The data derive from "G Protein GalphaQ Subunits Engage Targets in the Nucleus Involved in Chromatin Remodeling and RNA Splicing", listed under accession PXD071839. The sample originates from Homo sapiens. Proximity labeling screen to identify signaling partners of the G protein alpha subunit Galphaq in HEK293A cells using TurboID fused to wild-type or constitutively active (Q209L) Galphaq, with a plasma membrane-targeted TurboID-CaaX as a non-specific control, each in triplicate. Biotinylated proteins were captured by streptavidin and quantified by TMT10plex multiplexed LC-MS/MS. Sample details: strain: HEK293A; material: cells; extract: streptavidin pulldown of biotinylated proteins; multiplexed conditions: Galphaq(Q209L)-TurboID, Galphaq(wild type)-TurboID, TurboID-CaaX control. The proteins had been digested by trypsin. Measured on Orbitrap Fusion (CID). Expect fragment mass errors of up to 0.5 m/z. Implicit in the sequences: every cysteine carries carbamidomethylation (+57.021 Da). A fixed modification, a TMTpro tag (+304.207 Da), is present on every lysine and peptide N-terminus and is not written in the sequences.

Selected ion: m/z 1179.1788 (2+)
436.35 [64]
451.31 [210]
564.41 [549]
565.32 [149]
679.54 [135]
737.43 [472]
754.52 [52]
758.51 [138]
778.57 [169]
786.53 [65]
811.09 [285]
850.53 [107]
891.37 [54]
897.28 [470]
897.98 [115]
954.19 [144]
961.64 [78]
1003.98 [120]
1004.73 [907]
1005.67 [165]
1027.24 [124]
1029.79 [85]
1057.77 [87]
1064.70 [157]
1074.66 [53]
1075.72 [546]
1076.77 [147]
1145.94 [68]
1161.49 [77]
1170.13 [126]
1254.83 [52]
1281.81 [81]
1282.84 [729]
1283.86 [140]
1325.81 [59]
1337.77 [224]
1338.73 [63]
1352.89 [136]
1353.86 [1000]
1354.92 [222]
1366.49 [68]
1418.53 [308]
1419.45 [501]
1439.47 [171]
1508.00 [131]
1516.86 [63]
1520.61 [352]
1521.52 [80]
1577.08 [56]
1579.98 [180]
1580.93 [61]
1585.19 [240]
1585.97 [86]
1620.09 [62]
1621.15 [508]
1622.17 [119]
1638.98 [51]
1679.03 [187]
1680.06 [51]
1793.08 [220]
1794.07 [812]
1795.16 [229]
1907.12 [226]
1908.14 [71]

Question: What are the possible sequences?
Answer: {"MEGDLKAPEVDIK": "99%"}

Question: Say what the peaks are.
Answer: b7 1353.86; y6 1004.73; b11 1794.07; b6 1282.84; y2 564.41; y7 1075.72; y9 1621.15; b4 737.43; y11^2 897.28; y9^2 811.09; b11 M+1 1795.16; b12 1907.12; b7 M+1 1354.92; y11 1793.08; y1 451.31; b10 1679.03; b9 1579.98; y4 778.57; y6 M+1 1005.67; y7 M+1 1076.77; b12^2 954.19; b6 M+1 1283.86; y3 679.54; y8 1508.00; precursor-H2O^2 1170.13; y9 M+1 1622.17; b5 850.53; y7-H2O 1057.77; y12^2 961.64; b12 M+1 1908.14; b1 436.35; b9 M+1 1580.93; a7 1325.81; y8^2 754.52; a6 1254.83; b10 M+1 1680.06

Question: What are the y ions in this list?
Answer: y1, y2, y3, y4, y6, y7, y8, y9, y11 and y12.

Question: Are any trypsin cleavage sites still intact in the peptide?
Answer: No cut occurred after K6, so the count is 1.

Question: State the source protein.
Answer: Neuroblast differentiation-associated protein AHNAK (AHNAK, Q09666), residues 4026 to 4038.

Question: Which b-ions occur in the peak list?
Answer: b1, b4, b5, b6, b7, b9, b10, b11 and b12.